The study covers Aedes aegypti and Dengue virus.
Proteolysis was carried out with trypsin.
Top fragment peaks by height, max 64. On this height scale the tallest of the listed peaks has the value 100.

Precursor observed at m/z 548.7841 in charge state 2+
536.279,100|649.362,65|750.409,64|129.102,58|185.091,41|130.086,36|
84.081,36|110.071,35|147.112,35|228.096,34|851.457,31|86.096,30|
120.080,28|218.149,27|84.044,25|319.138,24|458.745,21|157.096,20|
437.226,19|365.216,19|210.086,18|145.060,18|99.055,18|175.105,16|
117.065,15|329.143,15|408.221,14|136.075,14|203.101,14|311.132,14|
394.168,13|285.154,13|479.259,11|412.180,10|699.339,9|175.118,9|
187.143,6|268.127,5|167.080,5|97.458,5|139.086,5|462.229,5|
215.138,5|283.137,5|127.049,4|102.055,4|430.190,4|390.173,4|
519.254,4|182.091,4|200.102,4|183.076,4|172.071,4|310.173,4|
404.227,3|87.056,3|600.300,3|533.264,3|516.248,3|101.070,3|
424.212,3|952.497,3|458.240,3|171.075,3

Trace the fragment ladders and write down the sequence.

In neutral form, the 2+ precursor at m/z 548.7841 has a mass of 1095.554 Da.

With water plus a proton (19.018) as the starting point, the y ladder from the C-terminus reads:
y1 147.112: +128.094 = K
y2 218.149: +71.037 = A
y3 365.216: +147.067 = F
y4 479.259: +114.043 = N
y5 536.279: +57.020 = G
y6 649.362: +113.083 = L/I
y7 750.409: +101.047 = T
y8 851.457: +101.048 = T
y9 952.497: +101.040 = T
Gap between the last y ion and the whole peptide (MH+): 144.06 = a gap that may be G + S (this step gives no order)

Combined: {144.06}TTTLGNFAK. These steps give only the mass of each gap. Each L may be isoleucine.

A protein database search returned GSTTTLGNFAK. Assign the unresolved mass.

- GS: calculated 144.053, observed 144.06
Whole peptide: calculated 1095.556 Da, measured 1095.554.

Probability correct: 99%
Assignments:
ion	m/z
K-NH3 immonium	84.081
L/I immonium	86.096
N immonium	87.056
a2	117.065
F immonium	120.080
b2-H2O	127.049
y1-H2O	129.102
y1-NH3	130.086
b2	145.060
y1	147.112
int(GN)	172.071
int(TT-CO)	175.105
int(TT-H2O)	185.091
int(TL-CO)	187.143
int(TT)	203.101
int(TL)	215.138
y2	218.149
b3-H2O	228.096
int(LGN)	285.154
int(GNF)	319.138
b4-H2O	329.143
y3	365.216
int(GNFA)	390.173
b5-H2O	430.190
y4-NH3	462.229
y4	479.259
y5-NH3	519.254
y5	536.279
b7-H2O	600.300
y6	649.362
y7	750.409
y8	851.457
y9	952.497